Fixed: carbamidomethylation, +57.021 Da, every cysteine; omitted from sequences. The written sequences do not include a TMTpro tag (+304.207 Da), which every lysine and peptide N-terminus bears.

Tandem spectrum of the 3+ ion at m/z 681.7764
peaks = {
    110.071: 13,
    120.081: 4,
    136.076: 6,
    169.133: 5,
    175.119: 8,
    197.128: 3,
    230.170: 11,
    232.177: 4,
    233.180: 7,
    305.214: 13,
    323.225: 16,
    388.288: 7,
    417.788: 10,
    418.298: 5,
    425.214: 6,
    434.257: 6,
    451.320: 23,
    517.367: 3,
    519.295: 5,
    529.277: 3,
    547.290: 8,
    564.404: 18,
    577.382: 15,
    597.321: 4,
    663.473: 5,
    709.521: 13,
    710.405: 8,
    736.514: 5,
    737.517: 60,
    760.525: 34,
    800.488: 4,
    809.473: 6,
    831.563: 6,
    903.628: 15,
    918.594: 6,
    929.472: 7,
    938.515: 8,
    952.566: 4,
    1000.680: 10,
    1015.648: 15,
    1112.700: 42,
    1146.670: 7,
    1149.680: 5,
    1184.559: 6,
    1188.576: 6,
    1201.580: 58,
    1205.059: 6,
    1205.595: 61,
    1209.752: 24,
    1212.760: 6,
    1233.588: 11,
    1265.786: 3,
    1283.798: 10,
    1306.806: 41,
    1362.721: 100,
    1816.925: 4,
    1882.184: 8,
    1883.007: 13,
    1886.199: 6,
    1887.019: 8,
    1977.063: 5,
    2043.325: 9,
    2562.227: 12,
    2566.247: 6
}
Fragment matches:
- 451.320: y1+
- 564.404: y2+
- 663.473: y3+
- 760.525: y4+
- 831.563: y5+
- 918.594: y6+
- 1015.648: y7+
- 1112.700: y8+
- 1209.752: y9+
- 1306.806: y10+
- 737.517: b1+
- 417.788: b2++
- 1212.760: b6+
- 1283.798: b7+
- 1265.786: b7-H2O+
- 709.521: a1+
- 903.628: a3+
- 2043.325: precursor+
- 547.290: internal PPPPSA
- 305.214: tag ion
Best match: KPPPPSAPVIK [99%]
Modifications: only the fixed ones; Chemical formula: C78[13C]21H166N16[15N]6O22; Calculated monoisotopic mass: 2042.3074 Da; Mass error: +0.0 ppm; Bond coverage: 10 of 10; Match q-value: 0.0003; Source protein: SH3 domain-containing kinase-binding protein 1 (Sh3kbp1, Q925Q9); Location: 383-393; Taxon: Rattus norvegicus; Measured neutral mass: 2042.307 Da

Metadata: The sample under study is from Rattus norvegicus. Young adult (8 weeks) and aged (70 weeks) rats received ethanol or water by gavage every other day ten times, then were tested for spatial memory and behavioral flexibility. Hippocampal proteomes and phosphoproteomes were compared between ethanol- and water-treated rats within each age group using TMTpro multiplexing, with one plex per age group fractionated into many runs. Sample conditions: material: hippocampus; time: aged (70 weeks old at start); tmt mix: ethanol gavage and water gavage rats; fraction: 18. Proteins were proteolysed with trypsin. Instrument for these spectra: Q Exactive HF.